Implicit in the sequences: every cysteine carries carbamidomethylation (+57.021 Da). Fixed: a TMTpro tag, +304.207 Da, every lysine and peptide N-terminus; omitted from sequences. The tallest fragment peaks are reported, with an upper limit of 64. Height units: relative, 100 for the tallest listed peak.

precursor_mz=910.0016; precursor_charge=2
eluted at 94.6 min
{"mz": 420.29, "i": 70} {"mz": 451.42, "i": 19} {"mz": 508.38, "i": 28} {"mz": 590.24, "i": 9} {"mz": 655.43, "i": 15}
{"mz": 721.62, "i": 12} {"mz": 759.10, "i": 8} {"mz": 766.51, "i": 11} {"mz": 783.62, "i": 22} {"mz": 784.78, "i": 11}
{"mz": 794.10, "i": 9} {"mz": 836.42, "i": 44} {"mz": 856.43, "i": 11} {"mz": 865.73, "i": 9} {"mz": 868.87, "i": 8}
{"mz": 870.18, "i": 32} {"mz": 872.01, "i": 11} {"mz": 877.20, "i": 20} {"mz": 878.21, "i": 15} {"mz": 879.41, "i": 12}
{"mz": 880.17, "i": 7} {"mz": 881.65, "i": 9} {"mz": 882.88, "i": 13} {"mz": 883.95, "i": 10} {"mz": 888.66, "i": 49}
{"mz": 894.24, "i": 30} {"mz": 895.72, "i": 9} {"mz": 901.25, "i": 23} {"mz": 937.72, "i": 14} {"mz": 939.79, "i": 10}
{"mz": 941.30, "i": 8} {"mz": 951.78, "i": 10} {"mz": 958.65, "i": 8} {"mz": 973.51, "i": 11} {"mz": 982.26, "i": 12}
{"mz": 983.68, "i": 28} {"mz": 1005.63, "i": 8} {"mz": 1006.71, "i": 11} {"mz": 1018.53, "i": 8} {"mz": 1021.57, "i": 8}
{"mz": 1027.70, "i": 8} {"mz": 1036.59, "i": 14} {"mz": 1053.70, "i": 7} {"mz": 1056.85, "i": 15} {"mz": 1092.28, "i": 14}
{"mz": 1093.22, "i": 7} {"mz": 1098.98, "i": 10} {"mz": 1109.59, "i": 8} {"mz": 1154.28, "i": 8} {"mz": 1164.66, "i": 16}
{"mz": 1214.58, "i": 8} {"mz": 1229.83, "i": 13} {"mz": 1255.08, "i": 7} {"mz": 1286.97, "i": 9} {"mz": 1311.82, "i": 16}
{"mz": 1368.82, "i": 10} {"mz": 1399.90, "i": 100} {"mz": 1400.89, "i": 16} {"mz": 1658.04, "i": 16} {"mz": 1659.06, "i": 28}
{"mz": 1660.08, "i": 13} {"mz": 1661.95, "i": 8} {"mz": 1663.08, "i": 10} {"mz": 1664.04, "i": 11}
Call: N[Deamidated]GIMDTVQFGK
Match probability: 0.99
Could also be: nothing close
PTMs: deamidation on N1
Share of listed intensity explained: 48%
Backbone bonds with an ion: 9 of 10
Protein: MICOS complex subunit MIC27 (APOOL, Q6UXV4)
Species: Homo sapiens
Measured neutral mass: 1817.989 Da
Order taken from the database: G2-I3
Labelled peaks: y1 = 451.42, y2 = 508.38, y3 = 655.43, y4 = 783.62, y6 = 983.68, y8 = 1229.83, y10 = 1399.90, b1 = 420.29, b3 = 590.24, b4 = 721.62, b5 = 836.42, b6 = 937.72, b7 = 1036.59, b8 = 1164.66, b9 = 1311.82, b10 = 1368.82, y4-17 = 766.51, b7-18 = 1018.53, prec-18^2+ = 901.25, y4 iso1 = 784.78, y10 iso1 = 1400.89

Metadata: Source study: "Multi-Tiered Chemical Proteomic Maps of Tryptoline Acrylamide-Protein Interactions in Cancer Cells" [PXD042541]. In terms of species, the sample is from Homo sapiens. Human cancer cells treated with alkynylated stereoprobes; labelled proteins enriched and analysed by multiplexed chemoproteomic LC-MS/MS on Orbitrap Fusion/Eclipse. Peptides were produced with trypsin as the protease. Acquired with CID fragmentation. Expect fragment mass errors of up to 0.5 m/z.